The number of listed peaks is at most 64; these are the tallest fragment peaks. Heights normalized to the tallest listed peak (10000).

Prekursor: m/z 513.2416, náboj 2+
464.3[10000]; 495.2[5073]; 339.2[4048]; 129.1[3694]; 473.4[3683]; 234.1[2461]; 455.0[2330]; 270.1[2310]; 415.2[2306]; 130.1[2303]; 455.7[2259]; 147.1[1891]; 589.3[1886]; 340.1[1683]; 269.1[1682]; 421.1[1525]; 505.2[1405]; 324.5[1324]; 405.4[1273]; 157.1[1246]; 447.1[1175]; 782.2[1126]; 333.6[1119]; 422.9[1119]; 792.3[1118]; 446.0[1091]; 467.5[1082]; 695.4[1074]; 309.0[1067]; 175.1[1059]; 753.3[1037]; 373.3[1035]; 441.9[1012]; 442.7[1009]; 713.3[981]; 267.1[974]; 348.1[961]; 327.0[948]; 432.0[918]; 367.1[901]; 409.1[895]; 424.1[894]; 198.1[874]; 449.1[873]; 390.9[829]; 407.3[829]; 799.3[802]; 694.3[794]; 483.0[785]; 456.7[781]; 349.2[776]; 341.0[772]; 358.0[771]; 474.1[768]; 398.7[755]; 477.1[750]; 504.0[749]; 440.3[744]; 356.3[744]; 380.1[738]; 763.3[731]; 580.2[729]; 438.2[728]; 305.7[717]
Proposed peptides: {"RLS[Phospho]PSGNSK": "98%"}
Molecular formula: C38H69N14O17P; Theoretical neutral mass: 1024.4703 Da; Precursor error: -1.6 ppm; Protein match: Aprataxin and PNK-like factor (Aplf, Q9D842); Position in protein: 236-244; Residues the ladder does not order: R1-L2, P4-G6
Fragment ions:
mz,ion
129.1,a1
147.1,y1
234.1,y2
270.1,b2
339.2,b3-98
348.1,y3
409.1,a3
440.3,b8^2
464.3,prec-98^2
474.1,y5-18
580.2,b6-98
589.3,y6
694.3,b7-98
792.3,b7

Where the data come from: The material is from Mus musculus. Experimental condition: material: endothelial cells; extract: phosphopeptide enrichment, Fe-NTA. The peptides were measured on Orbitrap Fusion Lumos. Expect fragment mass errors of up to 0.5 m/z.